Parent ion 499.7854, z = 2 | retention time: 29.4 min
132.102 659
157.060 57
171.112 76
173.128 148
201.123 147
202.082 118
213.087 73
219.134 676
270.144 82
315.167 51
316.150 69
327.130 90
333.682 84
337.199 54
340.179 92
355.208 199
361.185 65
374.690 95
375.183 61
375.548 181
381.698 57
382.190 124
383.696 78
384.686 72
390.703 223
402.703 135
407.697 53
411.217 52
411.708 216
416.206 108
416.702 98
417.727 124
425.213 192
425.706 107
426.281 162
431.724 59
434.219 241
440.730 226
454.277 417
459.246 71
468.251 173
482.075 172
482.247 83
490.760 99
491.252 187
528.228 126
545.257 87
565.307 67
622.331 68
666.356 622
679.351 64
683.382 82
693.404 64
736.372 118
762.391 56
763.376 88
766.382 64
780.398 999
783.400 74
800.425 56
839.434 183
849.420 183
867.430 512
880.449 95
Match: RPPITQSSL
Est. probability: 90%
Elemental formula: C43H75N13O14
Mass error: +0.6 ppm
Cleavages seen: 4 of 8
Taxon: Homo sapiens
Observed mass: 997.556 Da
Identified fragments:
132.102 → y1
201.123 → y2-H2O
219.134 → y2
416.206 → y4-H2O
434.219 → y4
693.404 → b6
Likely also present: TPRVPDNSL, 2+, precursor 499.77. Ions: b3 355.208, b4 454.277, y5 545.257, b6 666.356, b7 780.398, y7 800.425, b8 867.430

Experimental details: Organism of origin: Homo sapiens. Experimental condition: strain: LP-1; material: cell line MHC class I immunopeptides; extract: sequential acetonitrile elution (mix). No protease was added before measurement. Spectra from Q Exactive, fragmentation method HCD.